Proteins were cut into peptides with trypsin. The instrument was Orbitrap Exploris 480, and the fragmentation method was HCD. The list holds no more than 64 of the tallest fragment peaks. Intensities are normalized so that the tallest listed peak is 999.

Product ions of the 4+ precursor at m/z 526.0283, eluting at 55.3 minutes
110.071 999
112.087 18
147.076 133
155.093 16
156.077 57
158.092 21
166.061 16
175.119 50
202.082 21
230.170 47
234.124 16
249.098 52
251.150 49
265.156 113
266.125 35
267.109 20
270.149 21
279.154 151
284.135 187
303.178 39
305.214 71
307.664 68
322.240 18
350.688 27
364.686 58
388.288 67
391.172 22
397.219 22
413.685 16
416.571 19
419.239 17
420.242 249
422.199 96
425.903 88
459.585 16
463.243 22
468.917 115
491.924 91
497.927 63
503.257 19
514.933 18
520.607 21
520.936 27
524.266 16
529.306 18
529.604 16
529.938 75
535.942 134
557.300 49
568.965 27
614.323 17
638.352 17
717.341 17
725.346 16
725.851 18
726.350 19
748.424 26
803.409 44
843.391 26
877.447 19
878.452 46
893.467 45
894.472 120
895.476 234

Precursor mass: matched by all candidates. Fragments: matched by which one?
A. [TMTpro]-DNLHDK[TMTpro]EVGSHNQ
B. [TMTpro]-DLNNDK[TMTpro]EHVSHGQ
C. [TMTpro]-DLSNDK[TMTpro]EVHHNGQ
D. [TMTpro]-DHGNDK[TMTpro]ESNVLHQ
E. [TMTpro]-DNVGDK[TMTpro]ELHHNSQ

D; [TMTpro]-DHGNDK[TMTpro]ESNVLHQ. Tally of matched b and y ions: 3 for A, 2 for B, 2 for C, 18 for D and 2 for E.

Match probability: 0.99
Assignments:
  147.076 y1
  284.135 y2
  397.219 y3
  420.242 b1
  557.300 b2
  279.154 b2 2+
  614.323 b3
  307.664 b3 2+
  364.686 b4 2+
  843.391 b5
  422.199 b5 2+
  638.352 b6 2+
  425.903 b6 3+
  468.917 b7 3+
  497.927 b8 3+
  803.409 b9 2+
  535.942 b9 3+
  568.965 b10 3+
  266.125 y2-H2O
  267.109 y2-NH3
  270.149 b2-H2O 2+
  413.685 b5-NH3 2+
  529.306 a2
  202.082 int(SN)
  251.150 int(LH)
  110.071 H immonium
  305.214 intact tag